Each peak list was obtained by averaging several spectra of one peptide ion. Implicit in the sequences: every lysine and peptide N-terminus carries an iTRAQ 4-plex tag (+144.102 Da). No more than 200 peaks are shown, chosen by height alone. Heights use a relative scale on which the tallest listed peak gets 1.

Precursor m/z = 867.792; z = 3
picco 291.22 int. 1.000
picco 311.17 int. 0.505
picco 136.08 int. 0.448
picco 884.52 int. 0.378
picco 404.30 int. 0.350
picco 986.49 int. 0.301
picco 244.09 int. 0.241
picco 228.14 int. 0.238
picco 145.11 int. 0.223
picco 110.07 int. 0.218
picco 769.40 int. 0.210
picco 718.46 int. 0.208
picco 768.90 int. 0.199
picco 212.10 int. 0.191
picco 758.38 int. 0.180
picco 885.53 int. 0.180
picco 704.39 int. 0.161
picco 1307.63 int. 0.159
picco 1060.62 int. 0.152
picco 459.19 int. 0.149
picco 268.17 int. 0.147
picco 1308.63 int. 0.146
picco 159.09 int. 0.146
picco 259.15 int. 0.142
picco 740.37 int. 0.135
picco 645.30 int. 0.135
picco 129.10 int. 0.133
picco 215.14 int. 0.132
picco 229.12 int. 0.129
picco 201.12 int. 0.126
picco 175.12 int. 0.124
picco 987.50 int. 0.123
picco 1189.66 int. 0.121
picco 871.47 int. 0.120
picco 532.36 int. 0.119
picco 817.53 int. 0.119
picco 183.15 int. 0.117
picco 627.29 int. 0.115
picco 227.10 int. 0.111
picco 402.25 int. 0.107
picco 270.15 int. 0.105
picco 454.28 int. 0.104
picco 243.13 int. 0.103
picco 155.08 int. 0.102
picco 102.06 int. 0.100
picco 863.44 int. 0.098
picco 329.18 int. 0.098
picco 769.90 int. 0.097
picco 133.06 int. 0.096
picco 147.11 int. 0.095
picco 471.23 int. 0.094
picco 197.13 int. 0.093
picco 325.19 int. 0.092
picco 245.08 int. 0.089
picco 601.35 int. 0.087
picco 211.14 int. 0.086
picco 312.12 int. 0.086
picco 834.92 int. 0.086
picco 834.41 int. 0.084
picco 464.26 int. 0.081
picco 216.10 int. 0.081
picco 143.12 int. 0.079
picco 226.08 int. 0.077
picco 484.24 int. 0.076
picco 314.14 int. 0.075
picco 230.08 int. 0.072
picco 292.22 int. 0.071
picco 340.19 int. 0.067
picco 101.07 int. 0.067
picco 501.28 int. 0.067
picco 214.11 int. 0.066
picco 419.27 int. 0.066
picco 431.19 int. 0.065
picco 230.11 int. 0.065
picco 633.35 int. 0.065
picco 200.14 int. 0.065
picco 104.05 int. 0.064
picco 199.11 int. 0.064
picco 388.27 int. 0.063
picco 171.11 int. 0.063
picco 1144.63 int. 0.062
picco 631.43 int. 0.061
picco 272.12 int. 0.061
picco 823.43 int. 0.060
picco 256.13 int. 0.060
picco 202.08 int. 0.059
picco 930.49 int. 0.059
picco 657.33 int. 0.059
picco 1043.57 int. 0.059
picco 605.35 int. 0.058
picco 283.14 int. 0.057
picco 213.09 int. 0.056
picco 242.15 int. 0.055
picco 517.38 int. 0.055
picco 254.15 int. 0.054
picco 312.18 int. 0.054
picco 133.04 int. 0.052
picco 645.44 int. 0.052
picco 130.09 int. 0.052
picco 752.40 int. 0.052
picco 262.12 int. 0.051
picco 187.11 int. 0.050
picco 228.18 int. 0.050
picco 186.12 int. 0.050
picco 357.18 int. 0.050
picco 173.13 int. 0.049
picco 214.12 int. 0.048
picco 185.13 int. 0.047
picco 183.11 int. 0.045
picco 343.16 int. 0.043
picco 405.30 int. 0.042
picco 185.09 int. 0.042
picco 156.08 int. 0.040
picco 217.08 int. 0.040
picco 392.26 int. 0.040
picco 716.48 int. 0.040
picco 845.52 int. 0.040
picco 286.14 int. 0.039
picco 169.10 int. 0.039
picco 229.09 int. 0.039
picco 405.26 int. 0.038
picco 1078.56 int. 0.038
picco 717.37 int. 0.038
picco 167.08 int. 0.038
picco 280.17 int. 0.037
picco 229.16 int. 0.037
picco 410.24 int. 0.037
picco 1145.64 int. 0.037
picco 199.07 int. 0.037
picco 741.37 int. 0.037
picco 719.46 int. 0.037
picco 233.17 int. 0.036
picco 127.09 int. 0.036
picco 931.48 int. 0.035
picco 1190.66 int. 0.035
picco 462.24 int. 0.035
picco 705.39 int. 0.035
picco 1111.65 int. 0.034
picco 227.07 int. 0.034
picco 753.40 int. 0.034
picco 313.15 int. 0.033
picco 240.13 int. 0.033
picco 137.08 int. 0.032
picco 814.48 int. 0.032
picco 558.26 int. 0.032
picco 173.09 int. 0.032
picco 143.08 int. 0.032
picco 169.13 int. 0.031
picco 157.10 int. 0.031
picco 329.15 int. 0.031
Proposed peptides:
- NPDSSILDVNNVENEVSNILK | near certain, 99%
Chemical formula: C105[13C]6H185N29[15N]2O40 | Calculated monoisotopic mass: 2600.3537 Da
Identified fragments:
291.22  y1 +K
404.30  y2 +L
517.38  y3 +I
631.43  y4 +N
718.46  y5 +S
817.53  y6 +V
1060.62  y8 +NE
1189.66  y9 +E
259.15  b1 +N
471.23  b3 +PD
558.26  b4 +S
645.30  b5 +S
758.38  b6 +I
871.47  b7 +L
986.49  b8 +D
627.29  b5-18
740.37  b6-18
329.15  internal-DVN
343.16  internal-NVE
102.06  imm(E)
145.11  cleaved tag
292.22  y1 13C
405.30  y2 13C
719.46  y5 13C
741.37  b6-18 13C
987.50  b8 13C
1190.66  y9 13C

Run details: Source organism: Plasmodium falciparum. The fragments were produced by HCD.